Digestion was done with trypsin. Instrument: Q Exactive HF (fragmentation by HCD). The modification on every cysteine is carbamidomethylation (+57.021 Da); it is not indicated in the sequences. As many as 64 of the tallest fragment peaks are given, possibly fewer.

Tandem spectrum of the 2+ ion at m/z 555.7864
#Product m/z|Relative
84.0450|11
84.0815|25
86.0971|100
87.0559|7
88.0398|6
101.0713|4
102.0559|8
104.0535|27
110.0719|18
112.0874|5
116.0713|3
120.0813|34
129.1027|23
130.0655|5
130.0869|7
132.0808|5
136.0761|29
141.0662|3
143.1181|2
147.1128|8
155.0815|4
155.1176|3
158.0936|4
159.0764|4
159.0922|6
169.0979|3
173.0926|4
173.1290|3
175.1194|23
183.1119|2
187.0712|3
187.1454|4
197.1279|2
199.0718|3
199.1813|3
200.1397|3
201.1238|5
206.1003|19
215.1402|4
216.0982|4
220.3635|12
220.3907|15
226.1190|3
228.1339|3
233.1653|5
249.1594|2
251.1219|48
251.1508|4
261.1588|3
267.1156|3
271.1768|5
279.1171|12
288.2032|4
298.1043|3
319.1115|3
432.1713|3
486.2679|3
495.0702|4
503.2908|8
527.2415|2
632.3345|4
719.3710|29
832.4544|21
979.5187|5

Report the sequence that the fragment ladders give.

Precursor: m/z 555.7864; charge: 2+; neutral mass: 1109.558 Da.

y series, C-terminal end first, starting from the mass of water plus a proton (19.018):
y1 175.1194: +156.1016 = R
y2 288.2032: +113.0838 = L/I
y4 503.2908: +215.0876 = possibly N + T, or Q + S (order not shown)
y5 632.3345: +129.0437 = E
y6 719.3710: +87.0365 = S
y7 832.4544: +113.0834 = L/I
y8 979.5187: +147.0643 = F
From the end of the y ladder to the whole peptide (MH+): 131.05 = M

Reading, N- to C-terminus: MFLSE<215.0876>LR (unresolved stretches are given as masses). Mass does not tell L from I, so L stands for either.

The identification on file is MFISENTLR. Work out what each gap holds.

215.0876 Da is NT, whose residues add up to 215.091.
Total: 1109.554 Da calculated, 1109.558 Da from the precursor.

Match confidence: almost certain
Marked peaks: 86.0971 = imm. L/I | 251.1219 = a2 | 120.0813 = imm. F | 719.3710 = y6 | 104.0535 = imm. M | 175.1194 = y1 | 832.4544 = y7 | 279.1171 = b2 | 84.0450 = imm. E-H2O | 503.2908 = y4 | 102.0559 = imm. E | 87.0559 = imm. N | 979.5187 = y8 | 201.1238 = IS internal | 112.0874 = imm. R-NH3 | 233.1653 = FI-CO internal | 271.1768 = y2-NH3 | 187.1454 = TL-CO internal | 158.0936 = y1-NH3 | 215.1402 = TL internal | 216.0982 = NT internal | 632.3345 = y5 | 288.2032 = y2 | 261.1588 = FI internal | 432.1713 = SENT internal | 173.1290 = IS-CO internal | 486.2679 = y4-NH3 | 197.1279 = TL-H2O internal | 183.1119 = IS-H2O internal